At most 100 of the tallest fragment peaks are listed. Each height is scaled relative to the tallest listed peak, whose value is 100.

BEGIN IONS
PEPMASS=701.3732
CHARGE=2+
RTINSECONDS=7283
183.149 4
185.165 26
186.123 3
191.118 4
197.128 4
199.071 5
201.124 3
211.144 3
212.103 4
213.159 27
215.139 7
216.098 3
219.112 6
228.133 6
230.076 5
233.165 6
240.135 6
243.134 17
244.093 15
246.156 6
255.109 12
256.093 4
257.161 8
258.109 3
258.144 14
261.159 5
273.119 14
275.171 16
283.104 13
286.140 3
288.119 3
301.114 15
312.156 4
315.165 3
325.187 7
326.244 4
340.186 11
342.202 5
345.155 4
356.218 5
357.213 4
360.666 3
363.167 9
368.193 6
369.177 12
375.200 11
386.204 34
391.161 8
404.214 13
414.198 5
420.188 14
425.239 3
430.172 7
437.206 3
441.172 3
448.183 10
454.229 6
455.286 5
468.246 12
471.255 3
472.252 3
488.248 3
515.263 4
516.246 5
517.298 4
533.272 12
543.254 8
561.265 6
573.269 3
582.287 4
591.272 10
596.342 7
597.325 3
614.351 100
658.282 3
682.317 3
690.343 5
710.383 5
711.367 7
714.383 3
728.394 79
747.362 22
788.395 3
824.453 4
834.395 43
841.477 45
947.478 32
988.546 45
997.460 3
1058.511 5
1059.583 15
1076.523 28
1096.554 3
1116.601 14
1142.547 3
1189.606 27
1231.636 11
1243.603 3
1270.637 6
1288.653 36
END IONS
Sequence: IGN[Deamidated]GAFINPLEQK
Conf.: very high, 99%
Alternatives: nothing close
Modified residues: deamidation on N3
Formula: C63H100N16O20
Theoretical neutral mass: 1400.7300 Da
Mass error: +1.3 ppm
Backbone bonds with an ion: 11 of 12
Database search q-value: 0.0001
Protein: Hydrolase, haloacid dehalogenase-like family (CT1315, Q8KCU5)
Protein positions: 339-351
Taxon: Chlorobaculum tepidum
Precursor neutral mass: 1400.732 Da
Order taken from the database: Q12-K13
Ions assigned: 275.17 y2+ +QK | 404.21 y3+ +E | 517.30 y4+ +L | 614.35 y5+ +P | 728.39 y6+ +N | 841.48 y7+ +I | 988.55 y8+ +F | 1059.58 y9+ +A | 1116.60 y10+ +G | 1231.64 y11+ +N[Deamidated] | 1288.65 y12+ +G | 286.14 b3+ +IGN[Deamidated] | 414.20 b5+ +GA | 561.27 b6+ +F | 788.40 b8+ +IN | 257.16 y2-H2O+ | 386.20 y3-H2O+ | 596.34 y5-H2O+ | 597.33 y5-NH3+ | 710.38 y6-H2O+ | 711.37 y6-NH3+ | 824.45 y7-NH3+ | 1270.64 y12-H2O+ | 543.25 b6-H2O+ | 258.14 a3+ | 533.27 a6+ | 183.15 internal-PL-CO | 191.12 internal-AF-CO | 211.14 internal-PL | 212.10 internal-NP | 215.14 internal-LE-CO | 219.11 internal-AF | 228.13 internal-IN | 230.08 internal-GN[Deamidated]G | 233.17 internal-FI-CO | 243.13 internal-LE | 244.09 internal-N[Deamidated]GA | 258.11 internal-EQ | 261.16 internal-FI | 301.11 internal-GN[Deamidated]GA | 325.19 internal-INP | 340.19 internal-PLE | 375.20 internal-FIN | 391.16 internal-N[Deamidated]GAF | 454.23 internal-NPLE | 468.25 internal-PLEQ | 472.25 internal-FINP

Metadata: The sample material stems from Chlorobaculum tepidum TLS. Experimental condition: material: whole cell lysate; time: 20 hours post incubation. Protease: trypsin. The data were collected using HCD fragmentation.